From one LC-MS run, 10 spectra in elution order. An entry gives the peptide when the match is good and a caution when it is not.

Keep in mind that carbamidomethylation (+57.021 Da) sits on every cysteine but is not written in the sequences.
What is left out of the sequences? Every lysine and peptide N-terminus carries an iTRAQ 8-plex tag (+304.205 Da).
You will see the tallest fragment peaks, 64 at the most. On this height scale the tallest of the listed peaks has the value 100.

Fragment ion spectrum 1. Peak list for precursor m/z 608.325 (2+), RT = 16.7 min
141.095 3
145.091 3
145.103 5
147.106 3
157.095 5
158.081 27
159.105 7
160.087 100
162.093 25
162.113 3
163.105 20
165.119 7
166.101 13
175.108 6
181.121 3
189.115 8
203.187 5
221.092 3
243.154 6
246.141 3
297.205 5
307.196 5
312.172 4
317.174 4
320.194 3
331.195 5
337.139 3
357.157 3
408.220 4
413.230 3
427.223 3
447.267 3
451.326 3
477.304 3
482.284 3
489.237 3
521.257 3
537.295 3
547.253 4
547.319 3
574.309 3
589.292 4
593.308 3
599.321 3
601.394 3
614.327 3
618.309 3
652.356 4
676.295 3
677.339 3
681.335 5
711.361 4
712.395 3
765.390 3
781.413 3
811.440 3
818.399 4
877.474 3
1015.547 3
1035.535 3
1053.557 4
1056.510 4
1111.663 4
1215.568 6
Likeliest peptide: unknown

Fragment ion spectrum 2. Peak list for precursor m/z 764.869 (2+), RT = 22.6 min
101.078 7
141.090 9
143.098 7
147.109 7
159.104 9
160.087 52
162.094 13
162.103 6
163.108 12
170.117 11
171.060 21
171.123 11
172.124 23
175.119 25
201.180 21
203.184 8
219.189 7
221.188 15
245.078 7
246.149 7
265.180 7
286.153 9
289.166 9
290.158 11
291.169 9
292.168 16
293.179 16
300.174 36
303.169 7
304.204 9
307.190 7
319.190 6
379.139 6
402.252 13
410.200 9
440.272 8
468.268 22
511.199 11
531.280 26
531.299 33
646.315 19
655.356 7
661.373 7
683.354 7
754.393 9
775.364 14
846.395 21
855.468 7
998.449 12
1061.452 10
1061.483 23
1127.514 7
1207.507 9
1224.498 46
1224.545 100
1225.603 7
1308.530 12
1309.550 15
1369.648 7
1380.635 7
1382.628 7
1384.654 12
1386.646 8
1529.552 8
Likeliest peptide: unidentified

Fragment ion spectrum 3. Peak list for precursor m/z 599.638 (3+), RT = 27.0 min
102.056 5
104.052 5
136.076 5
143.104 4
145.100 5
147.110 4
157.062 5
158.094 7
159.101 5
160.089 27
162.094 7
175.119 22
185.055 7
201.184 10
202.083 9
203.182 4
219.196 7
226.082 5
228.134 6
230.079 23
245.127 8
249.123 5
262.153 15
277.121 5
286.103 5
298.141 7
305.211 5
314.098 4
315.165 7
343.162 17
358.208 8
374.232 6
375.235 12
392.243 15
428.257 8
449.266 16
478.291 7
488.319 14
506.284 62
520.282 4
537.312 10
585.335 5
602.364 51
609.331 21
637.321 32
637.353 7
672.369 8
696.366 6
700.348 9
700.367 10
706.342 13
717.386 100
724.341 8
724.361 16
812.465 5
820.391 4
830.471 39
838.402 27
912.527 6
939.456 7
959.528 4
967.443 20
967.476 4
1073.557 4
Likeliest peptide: unassigned

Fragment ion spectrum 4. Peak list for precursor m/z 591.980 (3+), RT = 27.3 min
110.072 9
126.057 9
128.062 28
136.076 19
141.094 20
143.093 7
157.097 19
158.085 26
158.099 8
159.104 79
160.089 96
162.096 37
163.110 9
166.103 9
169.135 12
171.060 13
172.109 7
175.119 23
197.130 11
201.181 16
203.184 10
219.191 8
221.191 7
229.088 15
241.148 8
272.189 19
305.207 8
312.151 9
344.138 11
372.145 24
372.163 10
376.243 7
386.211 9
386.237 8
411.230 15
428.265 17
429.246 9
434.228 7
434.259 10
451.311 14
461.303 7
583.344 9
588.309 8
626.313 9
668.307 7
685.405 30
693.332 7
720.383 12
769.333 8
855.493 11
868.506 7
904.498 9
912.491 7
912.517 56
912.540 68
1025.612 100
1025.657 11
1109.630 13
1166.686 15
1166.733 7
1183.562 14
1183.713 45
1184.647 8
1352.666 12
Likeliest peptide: none found

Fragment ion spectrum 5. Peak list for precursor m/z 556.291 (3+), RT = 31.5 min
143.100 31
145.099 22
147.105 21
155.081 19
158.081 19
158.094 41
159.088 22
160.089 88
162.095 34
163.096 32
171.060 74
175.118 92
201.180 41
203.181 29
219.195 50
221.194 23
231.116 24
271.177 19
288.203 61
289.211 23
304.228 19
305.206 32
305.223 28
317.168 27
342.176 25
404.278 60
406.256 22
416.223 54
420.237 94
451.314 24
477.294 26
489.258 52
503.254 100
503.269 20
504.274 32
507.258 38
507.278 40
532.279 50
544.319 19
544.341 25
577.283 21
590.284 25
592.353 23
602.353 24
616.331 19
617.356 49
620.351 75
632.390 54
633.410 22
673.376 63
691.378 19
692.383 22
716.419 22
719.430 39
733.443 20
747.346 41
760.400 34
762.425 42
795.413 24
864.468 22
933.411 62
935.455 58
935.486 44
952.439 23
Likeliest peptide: TALEMVQAAGTDR (0.30)
Peak annotations: y1 175.118 | y1-NH3 158.094 | b4 719.430 | b2 477.294 | y6 590.284 | b1 406.256

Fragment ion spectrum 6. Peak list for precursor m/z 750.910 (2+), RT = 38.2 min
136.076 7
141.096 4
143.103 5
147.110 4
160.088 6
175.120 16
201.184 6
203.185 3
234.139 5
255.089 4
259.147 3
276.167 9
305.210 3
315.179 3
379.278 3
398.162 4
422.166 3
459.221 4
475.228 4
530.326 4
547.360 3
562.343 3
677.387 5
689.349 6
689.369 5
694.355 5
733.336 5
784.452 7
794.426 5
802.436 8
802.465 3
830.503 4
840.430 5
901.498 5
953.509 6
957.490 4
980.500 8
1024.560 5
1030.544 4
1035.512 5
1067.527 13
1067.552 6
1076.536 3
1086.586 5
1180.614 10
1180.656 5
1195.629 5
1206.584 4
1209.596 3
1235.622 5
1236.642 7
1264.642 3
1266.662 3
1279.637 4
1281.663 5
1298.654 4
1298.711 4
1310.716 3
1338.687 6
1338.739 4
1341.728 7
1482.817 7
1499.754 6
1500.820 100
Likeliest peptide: unknown

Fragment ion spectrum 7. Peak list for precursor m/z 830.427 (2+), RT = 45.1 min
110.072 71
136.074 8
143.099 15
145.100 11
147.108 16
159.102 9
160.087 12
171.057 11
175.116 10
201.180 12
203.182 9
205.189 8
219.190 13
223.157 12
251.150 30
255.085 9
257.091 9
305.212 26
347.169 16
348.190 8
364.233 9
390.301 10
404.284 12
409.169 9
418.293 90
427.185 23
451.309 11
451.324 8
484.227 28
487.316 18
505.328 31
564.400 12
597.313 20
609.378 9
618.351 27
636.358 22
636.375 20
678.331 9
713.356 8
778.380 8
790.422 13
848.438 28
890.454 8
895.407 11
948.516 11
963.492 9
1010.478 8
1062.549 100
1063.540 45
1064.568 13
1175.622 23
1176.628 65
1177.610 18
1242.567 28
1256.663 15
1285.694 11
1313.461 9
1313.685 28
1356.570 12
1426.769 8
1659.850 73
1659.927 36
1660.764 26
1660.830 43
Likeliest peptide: unassigned

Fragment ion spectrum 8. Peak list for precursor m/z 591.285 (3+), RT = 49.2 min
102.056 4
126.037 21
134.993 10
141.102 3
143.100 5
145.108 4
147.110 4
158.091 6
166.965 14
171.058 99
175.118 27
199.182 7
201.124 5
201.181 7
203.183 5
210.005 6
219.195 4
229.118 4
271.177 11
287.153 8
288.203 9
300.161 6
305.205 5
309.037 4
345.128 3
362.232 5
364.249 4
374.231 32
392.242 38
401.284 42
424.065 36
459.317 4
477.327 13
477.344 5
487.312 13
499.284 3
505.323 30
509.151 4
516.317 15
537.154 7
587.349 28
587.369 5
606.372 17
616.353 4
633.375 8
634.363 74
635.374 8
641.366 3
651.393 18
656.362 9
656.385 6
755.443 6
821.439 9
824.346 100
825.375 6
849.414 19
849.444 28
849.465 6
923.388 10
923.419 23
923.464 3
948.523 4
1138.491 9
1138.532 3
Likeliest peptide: unidentified

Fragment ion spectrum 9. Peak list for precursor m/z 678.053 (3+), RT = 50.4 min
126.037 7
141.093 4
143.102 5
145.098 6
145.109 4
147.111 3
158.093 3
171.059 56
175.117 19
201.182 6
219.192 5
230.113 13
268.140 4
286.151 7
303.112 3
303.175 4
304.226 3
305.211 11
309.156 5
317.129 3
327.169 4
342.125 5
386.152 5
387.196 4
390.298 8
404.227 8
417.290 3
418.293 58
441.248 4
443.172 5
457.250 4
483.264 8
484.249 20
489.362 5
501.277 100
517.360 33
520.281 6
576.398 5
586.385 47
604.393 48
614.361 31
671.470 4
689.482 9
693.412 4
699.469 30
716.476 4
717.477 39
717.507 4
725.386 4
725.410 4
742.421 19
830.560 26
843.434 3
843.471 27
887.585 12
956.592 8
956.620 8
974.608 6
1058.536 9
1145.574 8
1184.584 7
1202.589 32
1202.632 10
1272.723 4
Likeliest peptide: unidentified

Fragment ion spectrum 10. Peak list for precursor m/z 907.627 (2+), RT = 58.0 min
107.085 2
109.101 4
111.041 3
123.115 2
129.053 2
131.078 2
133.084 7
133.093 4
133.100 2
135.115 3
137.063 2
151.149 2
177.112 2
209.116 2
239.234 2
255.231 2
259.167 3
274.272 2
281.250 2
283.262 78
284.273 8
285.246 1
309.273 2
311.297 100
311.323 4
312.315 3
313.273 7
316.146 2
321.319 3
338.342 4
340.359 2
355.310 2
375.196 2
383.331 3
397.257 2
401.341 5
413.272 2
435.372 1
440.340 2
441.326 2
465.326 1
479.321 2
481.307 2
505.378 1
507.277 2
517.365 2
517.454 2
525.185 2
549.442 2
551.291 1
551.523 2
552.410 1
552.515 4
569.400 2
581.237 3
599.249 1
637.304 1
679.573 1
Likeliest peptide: no reliable match

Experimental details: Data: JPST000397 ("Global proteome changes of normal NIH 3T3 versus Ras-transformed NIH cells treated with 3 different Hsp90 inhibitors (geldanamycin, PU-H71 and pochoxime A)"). Source species: Mus musculus. Conditions of this sample: material: cultured fibroblast cells; time: 24 h treatment; medium: DMEM with 10% fetal bovine serum; mixed in run: normal NIH-3T3 and Ras-transformed NIH-3T3 cells treated with vehicle (DMSO), geldanamycin, PU-H71 or pochoxime A. Digestion was done with trypsin. Run on TripleTOF 5600.